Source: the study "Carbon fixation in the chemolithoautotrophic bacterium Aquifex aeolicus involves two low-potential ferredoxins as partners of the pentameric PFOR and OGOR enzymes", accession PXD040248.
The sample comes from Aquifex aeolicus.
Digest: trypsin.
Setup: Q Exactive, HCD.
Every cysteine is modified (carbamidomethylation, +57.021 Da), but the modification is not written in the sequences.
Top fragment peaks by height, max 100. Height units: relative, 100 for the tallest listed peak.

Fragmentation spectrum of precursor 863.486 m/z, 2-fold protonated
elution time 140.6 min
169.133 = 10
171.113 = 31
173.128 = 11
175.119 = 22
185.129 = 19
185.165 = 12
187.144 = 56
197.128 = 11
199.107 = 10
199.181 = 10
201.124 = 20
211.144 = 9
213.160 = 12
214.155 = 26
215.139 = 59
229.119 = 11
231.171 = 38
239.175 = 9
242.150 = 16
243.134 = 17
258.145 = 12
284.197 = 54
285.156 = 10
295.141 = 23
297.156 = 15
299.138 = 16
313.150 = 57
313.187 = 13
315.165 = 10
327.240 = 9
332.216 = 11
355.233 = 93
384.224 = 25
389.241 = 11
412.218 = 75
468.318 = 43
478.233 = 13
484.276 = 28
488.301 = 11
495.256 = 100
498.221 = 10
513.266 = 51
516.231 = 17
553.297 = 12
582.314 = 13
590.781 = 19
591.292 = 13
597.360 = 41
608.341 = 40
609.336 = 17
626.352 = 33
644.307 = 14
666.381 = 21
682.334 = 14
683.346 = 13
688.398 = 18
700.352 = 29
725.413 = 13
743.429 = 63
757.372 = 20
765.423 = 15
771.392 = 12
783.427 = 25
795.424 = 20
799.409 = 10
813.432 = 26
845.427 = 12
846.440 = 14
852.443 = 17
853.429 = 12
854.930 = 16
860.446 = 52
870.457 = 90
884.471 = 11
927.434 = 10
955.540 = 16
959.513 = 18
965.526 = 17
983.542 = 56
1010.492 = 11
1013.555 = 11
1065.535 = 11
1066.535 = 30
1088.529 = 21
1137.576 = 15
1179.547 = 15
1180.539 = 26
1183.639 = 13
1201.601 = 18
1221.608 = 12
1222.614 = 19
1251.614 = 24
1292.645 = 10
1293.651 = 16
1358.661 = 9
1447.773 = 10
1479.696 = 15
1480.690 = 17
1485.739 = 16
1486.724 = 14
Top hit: AVIALESEGIPTNVTLV
Posterior probability: 99%
Also possible: none in contention
PTMs: none
Formula: C77H132N18O26
Calculated monoisotopic mass: 1724.9560 Da
Intensity explained: 41%
Stretches of unproven order: A1-V2, S7-E8, P11-V14, L16-V17
Annotated peaks: 231.171 -> y2 +LV; 332.216 -> y3 +T; 743.429 -> y7; 171.113 -> b2 +AV; 284.197 -> b3 +I; 355.233 -> b4 +A; 468.318 -> b5 +L; 597.360 -> b6 +E; 813.432 -> b8 +SE; 870.457 -> b9 +G; 983.542 -> b10 +I; 213.160 -> y2-H2O; 725.413 -> y7-H2O; 666.381 -> b7-H2O; 795.424 -> b8-H2O; 852.443 -> b9-H2O; 965.526 -> b10-H2O; 327.240 -> a4; 955.540 -> a10; 295.141 -> internal-PTN-H2O; 297.156 -> internal-TNV-H2O; 313.150 -> internal-PTN; 315.165 -> internal-TNV; 412.218 -> internal-PTNV; 513.266 -> internal-PTNVT; 626.352 -> internal-PTNVTL